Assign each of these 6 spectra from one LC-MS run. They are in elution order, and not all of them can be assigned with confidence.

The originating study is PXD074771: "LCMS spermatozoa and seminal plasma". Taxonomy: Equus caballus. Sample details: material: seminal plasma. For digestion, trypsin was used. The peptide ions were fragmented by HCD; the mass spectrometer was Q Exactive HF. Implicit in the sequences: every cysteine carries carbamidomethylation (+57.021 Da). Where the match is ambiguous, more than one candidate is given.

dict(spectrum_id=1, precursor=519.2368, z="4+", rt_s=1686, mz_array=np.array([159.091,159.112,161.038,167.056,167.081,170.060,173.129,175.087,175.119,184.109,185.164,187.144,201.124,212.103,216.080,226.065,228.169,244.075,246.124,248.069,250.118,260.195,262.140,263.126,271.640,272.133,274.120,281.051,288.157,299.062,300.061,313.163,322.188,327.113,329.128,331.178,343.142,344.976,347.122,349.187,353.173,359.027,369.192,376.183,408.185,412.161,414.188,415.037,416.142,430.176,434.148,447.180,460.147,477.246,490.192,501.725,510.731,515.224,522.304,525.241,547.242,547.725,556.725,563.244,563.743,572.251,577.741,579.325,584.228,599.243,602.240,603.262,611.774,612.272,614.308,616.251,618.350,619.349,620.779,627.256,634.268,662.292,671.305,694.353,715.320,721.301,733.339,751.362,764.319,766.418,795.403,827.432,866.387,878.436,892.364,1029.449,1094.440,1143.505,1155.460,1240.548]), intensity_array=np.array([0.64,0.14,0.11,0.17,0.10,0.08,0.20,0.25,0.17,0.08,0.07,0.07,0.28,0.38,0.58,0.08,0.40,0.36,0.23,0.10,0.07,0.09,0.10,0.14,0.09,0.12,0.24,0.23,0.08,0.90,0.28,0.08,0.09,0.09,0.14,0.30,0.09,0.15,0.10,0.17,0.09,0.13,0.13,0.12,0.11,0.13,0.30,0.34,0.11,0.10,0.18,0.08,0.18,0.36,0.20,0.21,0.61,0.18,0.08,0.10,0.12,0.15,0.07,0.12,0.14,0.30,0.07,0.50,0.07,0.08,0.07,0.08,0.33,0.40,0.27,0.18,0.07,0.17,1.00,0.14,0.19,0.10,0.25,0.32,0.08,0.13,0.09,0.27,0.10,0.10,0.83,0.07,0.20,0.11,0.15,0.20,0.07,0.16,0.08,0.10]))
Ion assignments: y2 at 349.187 | y4 at 477.246 | y5 at 614.308 | y6 at 751.362 | y6(2+) at 376.183 | y7 at 866.387 | y8 at 1029.449 | y8(2+) at 515.224 | y9 at 1143.505 | y9(2+) at 572.251 | y10 at 1240.548 | y10(2+) at 620.779 | y10(3+) at 414.188 | y11(2+) at 671.305 | y14(3+) at 563.244 | b2 at 201.124 | b4 at 547.242 | b5 at 634.268 | b6 at 733.339 | y2-H2O at 331.178 | y9-NH3(2+) at 563.743 | y10-H2O(2+) at 611.774 | y10-NH3(2+) at 612.272 | y11-H2O(2+) at 662.292 | b3-H2O at 369.192 | b5-H2O at 616.251 | b6-H2O at 715.320 | a2 at 173.129 | SVT internal at 288.157 | SWC-H2O internal at 416.142 | SWC internal at 434.148 | PNYD internal at 490.192 | PNYDH internal at 627.256 | Imm-W at 159.091
Candidate peptides:
#1 ISWCSVTPNYDHHGAW[+15.9949]K: likely, 75%
Observed mass: 2072.918 Da

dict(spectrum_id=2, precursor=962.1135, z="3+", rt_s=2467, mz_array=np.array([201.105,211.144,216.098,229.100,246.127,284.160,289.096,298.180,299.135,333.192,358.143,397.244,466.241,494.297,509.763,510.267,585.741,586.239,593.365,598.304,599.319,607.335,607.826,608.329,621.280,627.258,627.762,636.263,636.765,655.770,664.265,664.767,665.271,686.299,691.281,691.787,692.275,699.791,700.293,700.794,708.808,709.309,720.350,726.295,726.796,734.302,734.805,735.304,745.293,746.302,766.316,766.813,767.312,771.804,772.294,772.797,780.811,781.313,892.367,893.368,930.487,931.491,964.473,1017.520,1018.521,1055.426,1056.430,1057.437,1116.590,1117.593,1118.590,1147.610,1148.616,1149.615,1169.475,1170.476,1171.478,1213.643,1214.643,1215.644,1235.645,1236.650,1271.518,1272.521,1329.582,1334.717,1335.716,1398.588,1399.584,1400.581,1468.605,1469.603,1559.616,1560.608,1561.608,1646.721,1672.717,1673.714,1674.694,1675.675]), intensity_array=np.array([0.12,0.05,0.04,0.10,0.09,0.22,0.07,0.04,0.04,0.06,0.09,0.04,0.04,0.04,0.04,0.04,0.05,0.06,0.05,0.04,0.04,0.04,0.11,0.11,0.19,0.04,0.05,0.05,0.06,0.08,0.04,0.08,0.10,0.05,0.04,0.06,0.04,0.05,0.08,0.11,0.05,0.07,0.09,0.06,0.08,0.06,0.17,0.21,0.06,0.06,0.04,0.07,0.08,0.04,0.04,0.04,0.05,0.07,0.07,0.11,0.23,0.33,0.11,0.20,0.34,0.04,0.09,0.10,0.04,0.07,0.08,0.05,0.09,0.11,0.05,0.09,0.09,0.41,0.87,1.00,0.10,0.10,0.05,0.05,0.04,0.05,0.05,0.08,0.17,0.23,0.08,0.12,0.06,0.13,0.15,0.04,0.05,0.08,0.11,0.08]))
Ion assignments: y2 at 333.192 | y4 at 621.280 | y5 at 720.350 | y7 at 930.487 | y8 at 1017.520 | y9 at 1116.590 | y10 at 1213.643 | b2 at 229.100 | b3 at 358.143 | b6 at 745.293 | b7 at 892.367 | b8 at 1055.426 | b9 at 1169.475 | b11(2+) at 664.265 | b12 at 1398.588 | b12(2+) at 699.791 | b10-NH3(2+) at 627.258 | b11-NH3(2+) at 655.770 | b12-NH3(2+) at 691.281 | a2 at 201.105 | PVS internal at 284.160 | GAC internal at 289.096 | IPVS internal at 397.244 | PVSPL internal at 494.297 | PVSPLV internal at 593.365 | PLVCQ internal at 598.304 | b10-NH3(2+) 13C at 627.762 | b12-NH3(2+) 13C at 691.787
Candidate peptides:
#1 PMEYSHFYNTGACIPVSPLVCQWK: near certain, 99%
Share of listed intensity explained: 25% | Protein: Metalloproteinase inhibitor 2 (A0A3Q2H3B8) | Observed mass: 2883.319 Da

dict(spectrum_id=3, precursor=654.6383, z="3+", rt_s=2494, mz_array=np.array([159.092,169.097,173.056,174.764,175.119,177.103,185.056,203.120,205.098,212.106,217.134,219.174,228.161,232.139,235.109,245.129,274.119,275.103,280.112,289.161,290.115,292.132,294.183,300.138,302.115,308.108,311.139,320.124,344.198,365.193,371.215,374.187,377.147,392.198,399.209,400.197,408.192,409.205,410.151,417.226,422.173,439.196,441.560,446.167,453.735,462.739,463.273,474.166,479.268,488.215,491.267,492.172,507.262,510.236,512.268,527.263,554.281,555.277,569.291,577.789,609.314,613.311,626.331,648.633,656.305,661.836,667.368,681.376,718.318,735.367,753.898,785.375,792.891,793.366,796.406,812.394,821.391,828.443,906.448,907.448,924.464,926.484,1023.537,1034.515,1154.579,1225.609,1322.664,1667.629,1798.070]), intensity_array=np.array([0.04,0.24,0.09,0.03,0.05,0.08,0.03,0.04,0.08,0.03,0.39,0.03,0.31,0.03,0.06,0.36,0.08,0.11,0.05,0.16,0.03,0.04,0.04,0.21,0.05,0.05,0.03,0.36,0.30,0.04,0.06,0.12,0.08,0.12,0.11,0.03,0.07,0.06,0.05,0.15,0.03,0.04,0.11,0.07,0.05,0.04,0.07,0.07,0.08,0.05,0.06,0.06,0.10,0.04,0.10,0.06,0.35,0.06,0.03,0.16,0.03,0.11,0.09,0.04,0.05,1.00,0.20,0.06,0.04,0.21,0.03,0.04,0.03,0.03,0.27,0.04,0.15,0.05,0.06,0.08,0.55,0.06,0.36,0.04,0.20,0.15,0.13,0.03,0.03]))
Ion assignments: y1 at 175.119 | y2 at 232.139 | y3 at 289.161 | y4 at 417.226 | y5 at 554.281 | y6 at 667.368 | y7 at 796.406 | y8 at 924.464 | y8(2+) at 462.739 | y9 at 1023.537 | y9(2+) at 512.268 | y10 at 1154.579 | y10(2+) at 577.789 | y11 at 1225.609 | y11(2+) at 613.311 | y12 at 1322.664 | y12(2+) at 661.836 | y13(2+) at 735.367 | y14(2+) at 792.891 | y15(2+) at 821.391 | b2 at 173.056 | b3 at 320.124 | b4 at 377.147 | b5 at 492.172 | y4-H2O at 399.209 | y4-NH3 at 400.197 | y8-H2O at 906.448 | y8-NH3 at 907.448 | y8-H2O(2+) at 453.735 | y15-H2O(2+) at 812.394 | b3-H2O at 302.115 | b5-H2O at 474.166 | a3 at 292.132 | p-NH3(3+) at 648.633 | PA internal at 169.097 | GF-CO internal at 177.103 | GF internal at 205.098 | FP-CO internal at 217.134 | FP internal at 245.129 | PAM internal at 300.138 | MVQE internal at 488.215 | PAMVQ internal at 527.263 | PAMVQE internal at 656.305
Candidate peptides:
#1 DGFGDFPAMVQELHQGGR at M+1: near certain, 99%
Share of listed intensity explained: 70% | Protein: Lysosomal alpha-glucosidase (GAA, F6W5W1) | Observed mass: 1960.893 Da (M+1 peak)

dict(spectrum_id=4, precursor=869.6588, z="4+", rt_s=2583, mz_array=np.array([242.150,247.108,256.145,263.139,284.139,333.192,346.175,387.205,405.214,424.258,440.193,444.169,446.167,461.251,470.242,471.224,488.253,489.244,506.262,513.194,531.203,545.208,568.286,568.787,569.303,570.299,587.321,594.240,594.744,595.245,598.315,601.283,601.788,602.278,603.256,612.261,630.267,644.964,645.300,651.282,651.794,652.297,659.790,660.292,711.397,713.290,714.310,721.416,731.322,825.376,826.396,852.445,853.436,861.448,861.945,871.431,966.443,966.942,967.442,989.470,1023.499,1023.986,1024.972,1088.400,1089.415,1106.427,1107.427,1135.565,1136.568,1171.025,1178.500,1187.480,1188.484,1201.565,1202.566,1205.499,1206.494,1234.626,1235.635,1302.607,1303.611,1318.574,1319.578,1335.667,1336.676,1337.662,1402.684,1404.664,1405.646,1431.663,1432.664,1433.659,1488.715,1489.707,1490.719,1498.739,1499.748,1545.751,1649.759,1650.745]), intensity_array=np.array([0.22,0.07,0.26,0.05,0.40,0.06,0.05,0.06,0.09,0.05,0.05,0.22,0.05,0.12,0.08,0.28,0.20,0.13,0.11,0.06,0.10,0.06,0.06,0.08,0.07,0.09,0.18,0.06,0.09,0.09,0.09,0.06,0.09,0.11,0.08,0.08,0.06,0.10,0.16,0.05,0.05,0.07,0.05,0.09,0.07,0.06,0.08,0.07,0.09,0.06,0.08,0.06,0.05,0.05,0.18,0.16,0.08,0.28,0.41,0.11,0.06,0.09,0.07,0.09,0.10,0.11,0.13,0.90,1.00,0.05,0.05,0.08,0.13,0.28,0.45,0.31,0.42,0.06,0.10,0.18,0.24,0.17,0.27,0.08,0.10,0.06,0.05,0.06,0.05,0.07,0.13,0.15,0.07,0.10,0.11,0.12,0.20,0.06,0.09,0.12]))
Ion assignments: y2 at 333.192 | y4 at 461.251 | y5 at 598.315 | y6 at 711.397 | y8 at 989.470 | y10 at 1201.565 | y10(2+) at 601.283 | y11 at 1302.607 | y13 at 1488.715 | y16(2+) at 966.443 | b10 at 1106.427 | b11 at 1205.499 | b11(2+) at 603.256 | b12 at 1318.574 | b12(2+) at 659.790 | b13 at 1431.663 | y3-NH3 at 387.205 | b2-H2O at 247.108 | b10-H2O at 1088.400 | b11-H2O at 1187.480 | b11-H2O(2+) at 594.240 | b11-H2O(2+) 13C at 594.744 | b11-H2O(2+) 13C2 at 595.245 | b10 13C at 1107.427 | b11 13C at 1206.494 | y11 13C at 1303.611 | y13 13C at 1489.707 | y13 13C2 at 1490.719
Candidate peptides:
#1 TYHTCTTD[-18.0106]GSVLLIPWCSVTPDYDLHGAWK: long shot, 10%
#2 TYHTCTT[-18.0106]DGSVLLIPWCSVTPDYDLHGAWK: long shot, 5%
#3 T[-18.0106]YHTCTTDGSVLLIPWCSVTPDYDLHGAWK: long shot, 5%
#4 TYHTCT[-18.0106]TDGSVLLIPWCSVTPDYDLHGAWK: long shot, 5%
Positional isomers that this scan does not fully resolve.
Observed mass: 3474.606 Da

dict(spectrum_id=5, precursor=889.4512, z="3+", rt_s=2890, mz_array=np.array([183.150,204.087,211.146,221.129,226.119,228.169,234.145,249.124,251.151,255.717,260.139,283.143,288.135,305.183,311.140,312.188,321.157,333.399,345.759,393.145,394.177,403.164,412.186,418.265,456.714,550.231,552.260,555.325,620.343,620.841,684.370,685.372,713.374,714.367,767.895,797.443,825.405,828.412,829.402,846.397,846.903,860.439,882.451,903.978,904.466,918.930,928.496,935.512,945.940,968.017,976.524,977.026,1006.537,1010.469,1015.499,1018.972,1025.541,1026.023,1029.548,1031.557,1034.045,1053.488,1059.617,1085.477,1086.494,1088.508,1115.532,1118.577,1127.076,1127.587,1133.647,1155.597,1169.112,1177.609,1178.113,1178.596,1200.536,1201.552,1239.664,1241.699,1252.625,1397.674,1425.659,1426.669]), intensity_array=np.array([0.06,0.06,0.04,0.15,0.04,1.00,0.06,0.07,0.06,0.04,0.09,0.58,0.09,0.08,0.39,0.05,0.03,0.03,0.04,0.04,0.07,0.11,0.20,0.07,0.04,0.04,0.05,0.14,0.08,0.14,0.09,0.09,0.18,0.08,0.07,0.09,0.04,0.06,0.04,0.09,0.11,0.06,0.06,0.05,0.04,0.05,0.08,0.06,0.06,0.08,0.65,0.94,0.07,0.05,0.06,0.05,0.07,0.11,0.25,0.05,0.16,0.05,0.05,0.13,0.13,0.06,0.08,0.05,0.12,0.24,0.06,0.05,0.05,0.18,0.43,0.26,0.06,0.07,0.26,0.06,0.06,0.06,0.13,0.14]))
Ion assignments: y2 at 234.145 | y3 at 305.183 | y4 at 418.265 | y5 at 555.325 | y6 at 684.370 | y7 at 797.443 | y8 at 928.496 | y9 at 1029.548 | y11 at 1239.664 | y11(2+) at 620.343 | y17(2+) at 976.524 | y18(2+) at 1034.045 | y19(2+) at 1127.076 | y20(2+) at 1177.609 | b2 at 311.140 | b3 at 412.186 | b8 at 1053.488 | b9 at 1200.536 | b11 at 1425.659 | y17-NH3(2+) at 968.017 | y18-NH3(2+) at 1025.541 | y19-NH3(2+) at 1118.577 | b3-H2O at 394.177 | b18-NH3(2+) at 1115.532 | a2 at 283.143 | a11 at 1397.674 | TWD internal at 403.164 | FTWD internal at 550.231 | PSRFPQ internal at 713.374 | y11(2+) 13C at 620.841 | y6 13C at 685.372 | y17(2+) 13C at 977.026 | y19(2+) 13C at 1127.587 | y20(2+) 13C at 1178.113 | b11 13C at 1426.669
Candidate peptides:
#1 YFTWDPSRFPQPLTMLEHLASK at M+2: near certain, 99%
Share of listed intensity explained: 60% | Protein: Neutral alpha-glucosidase AB (GANAB, F7C4H8) | Observed mass: 2665.332 Da (M+2 peak)

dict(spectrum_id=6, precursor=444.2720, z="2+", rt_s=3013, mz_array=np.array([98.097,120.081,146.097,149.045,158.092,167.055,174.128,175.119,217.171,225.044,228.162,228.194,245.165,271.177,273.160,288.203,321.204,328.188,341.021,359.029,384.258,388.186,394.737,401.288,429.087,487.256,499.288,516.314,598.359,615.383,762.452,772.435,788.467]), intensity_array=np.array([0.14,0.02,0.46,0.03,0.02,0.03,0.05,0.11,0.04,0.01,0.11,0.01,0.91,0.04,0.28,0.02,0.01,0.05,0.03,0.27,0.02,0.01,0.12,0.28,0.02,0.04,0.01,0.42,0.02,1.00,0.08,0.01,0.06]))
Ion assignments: y1 at 175.119 | y2 at 288.203 | y3 at 401.288 | y4 at 516.314 | y5 at 615.383 | y6 at 762.452 | b2 at 273.160 | b4 at 487.256 | y1-NH3 at 158.092 | y2-NH3 at 271.177 | y3-NH3 at 384.258 | y4-NH3 at 499.288 | y5-NH3 at 598.359 | a1 at 98.097 | a2 at 245.165 | VDL internal at 328.188 | Imm-F at 120.081
Candidate peptides:
#1 [+26.0157]-VFVDLIR: likely, 75%
Observed mass: 886.529 Da